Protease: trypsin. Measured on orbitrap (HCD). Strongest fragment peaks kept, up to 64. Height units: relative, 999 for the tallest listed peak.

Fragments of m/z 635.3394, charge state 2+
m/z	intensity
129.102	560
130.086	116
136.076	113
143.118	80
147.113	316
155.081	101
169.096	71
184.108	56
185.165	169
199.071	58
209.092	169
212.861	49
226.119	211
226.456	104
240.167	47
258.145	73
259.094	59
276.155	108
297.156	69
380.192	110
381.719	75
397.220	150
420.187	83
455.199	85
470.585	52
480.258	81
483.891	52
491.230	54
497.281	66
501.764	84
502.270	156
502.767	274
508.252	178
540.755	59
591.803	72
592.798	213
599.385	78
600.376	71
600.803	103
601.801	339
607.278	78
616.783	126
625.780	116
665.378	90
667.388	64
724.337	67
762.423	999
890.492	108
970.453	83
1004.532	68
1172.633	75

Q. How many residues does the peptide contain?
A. A total of 13 residues.

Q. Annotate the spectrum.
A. y4+ = 497.28, y6+ +PA = 665.38, y7+ +P = 762.42, y7++ = 381.72, y8+ +Q = 890.49, y12+ = 1172.63, b2+ +PG = 155.08, b5+ +GPA = 380.19, b6+ +Q = 508.25, y4-NH3+ = 480.26, b6-NH3+ = 491.23, a3+ = 184.11, internal-GPA = 226.12, internal-PAQ = 297.16

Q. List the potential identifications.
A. PGGPAQPPAPPQR, 99%

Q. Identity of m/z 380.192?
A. The peak at m/z 380.192 is assigned to b5+, which represents the first 5 residues (PGGPA), charge 1+.

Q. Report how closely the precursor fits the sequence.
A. Since the calculated m/z is 635.3386, the error works out to +1.3 ppm.